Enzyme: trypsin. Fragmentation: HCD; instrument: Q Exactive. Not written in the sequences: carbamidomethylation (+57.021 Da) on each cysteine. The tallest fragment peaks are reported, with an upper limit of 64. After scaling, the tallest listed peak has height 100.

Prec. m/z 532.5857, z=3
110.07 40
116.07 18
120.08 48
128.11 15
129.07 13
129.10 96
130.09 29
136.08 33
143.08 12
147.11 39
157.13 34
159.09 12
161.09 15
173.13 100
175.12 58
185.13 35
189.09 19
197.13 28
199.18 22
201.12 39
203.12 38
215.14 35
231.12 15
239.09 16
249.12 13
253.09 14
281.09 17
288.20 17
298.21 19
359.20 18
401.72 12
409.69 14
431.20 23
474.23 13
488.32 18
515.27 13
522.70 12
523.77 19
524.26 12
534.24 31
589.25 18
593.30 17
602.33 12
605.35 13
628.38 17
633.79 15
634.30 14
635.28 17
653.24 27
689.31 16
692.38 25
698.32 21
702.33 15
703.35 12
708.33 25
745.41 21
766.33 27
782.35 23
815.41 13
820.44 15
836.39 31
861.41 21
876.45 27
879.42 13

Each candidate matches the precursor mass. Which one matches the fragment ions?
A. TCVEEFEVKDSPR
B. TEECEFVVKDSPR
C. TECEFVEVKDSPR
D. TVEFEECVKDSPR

D - TVEFEECVKDSPR.

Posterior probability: 0.99
Fragment ions:
173.13	a(2)
175.12	y(1)
120.08	immonium F
201.12	b(2)
698.32	y(11) 2+
359.20	y(3)
689.31	y(11)-H2O 2+
633.79	y(10) 2+
474.23	y(4)
602.33	y(5)